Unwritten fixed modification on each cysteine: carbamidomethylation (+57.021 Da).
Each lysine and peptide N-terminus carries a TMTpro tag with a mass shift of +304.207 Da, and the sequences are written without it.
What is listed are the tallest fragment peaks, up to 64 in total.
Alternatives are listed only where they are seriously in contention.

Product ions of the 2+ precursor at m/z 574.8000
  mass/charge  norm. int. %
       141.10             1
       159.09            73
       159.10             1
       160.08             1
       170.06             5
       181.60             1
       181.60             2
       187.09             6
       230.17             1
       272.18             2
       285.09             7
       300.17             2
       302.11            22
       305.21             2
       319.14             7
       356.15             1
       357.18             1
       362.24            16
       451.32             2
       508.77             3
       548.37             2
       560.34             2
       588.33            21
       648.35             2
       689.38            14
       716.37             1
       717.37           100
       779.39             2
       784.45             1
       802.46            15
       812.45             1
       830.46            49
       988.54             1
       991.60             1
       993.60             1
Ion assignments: y2 = 319.14, b1 = 362.24, b3 = 588.33, b4 = 717.37, b5 = 830.46, y2-NH3 = 302.11, b5-H2O = 812.45, a3 = 560.34, a4 = 689.38, a5 = 802.46, internal-LW-CO = 272.18, internal-LW = 300.17, internal-PEE = 356.15, imm(W) = 159.09, intact tag = 305.21
Ranking:
- GPEELWN, probability 90%
Modified residues: only the fixed ones
Molecular formula: C46[13C]7H78N10[15N]2O16
Precursor error: +1.8 ppm
Explained intensity: 88%
Bonds covered: 4 of 6
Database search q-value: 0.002
Species: Mus musculus
Neutral mass: 1147.585 Da
Termini: one end was not made by the enzyme
Order taken from the database: P2-E3, W6-N7

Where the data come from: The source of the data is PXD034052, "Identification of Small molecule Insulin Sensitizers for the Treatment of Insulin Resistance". Origin (species): Mus musculus. Conditions of this sample: multiplex: pooled TMTpro-16plex channels of mixed experimental conditions. Digestion was done with trypsin. The mass spectrometer used was Orbitrap Eclipse, with HCD as the fragmentation method.